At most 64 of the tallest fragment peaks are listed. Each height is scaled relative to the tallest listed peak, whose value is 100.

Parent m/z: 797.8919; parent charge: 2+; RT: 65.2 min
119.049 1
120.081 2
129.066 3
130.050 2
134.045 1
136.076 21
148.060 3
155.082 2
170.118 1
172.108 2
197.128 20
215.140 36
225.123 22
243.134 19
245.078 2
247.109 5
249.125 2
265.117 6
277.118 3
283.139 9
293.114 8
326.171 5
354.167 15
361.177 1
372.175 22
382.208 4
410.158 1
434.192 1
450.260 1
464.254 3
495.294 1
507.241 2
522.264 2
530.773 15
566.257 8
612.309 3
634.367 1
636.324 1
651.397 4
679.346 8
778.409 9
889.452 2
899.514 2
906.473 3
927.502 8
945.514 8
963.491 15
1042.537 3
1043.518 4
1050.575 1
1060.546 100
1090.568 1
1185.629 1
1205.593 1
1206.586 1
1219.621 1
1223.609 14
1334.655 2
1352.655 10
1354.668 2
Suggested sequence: EIEYPGQVLRFED, probability 0.99
Formula: C72H107N17O24; Monoisotopic mass: 1593.7675 Da; Precursor error: +1.1 ppm; Intensity explained: 84%; Neutral mass: 1593.769 Da; Residues the ladder does not order: E1-I2, F11-E12
Peaks accounted for: 120.081: F immonium; 134.045: y1; 136.076: Y immonium; 155.082: PG internal; 215.140: a2; 225.123: b2-H2O; 243.134: b2; 245.078: y2-H2O; 249.125: FE-CO internal; 265.117: EY-CO internal; 277.118: FE internal; 283.139: PGQ internal; 293.114: EY internal; 354.167: b3-H2O; 372.175: b3; 382.208: PGQV internal; 410.158: y3; 495.294: PGQVL internal; 522.264: y9-NH3^2; 530.773: y9^2; 566.257: y4; 612.309: y10^2; 651.397: PGQVLR internal; 679.346: y5; 778.409: y6; 889.452: y7-NH3; 906.473: y7; 963.491: y8; 1042.537: y9-H2O; 1043.518: y9-NH3; 1060.546: y9; 1185.629: b10; 1205.593: y10-H2O; 1206.586: y10-NH3; 1223.609: y10; 1334.655: y11-H2O; 1352.655: y11

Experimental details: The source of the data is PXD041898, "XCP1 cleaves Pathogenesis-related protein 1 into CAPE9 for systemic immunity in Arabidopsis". This one is from Arabidopsis thaliana. Experimental condition: material: Leaf; genotype: wild type; treatment: salicylic acid. Cleavage enzyme: trypsin. These spectra were measured on Q Exactive HF.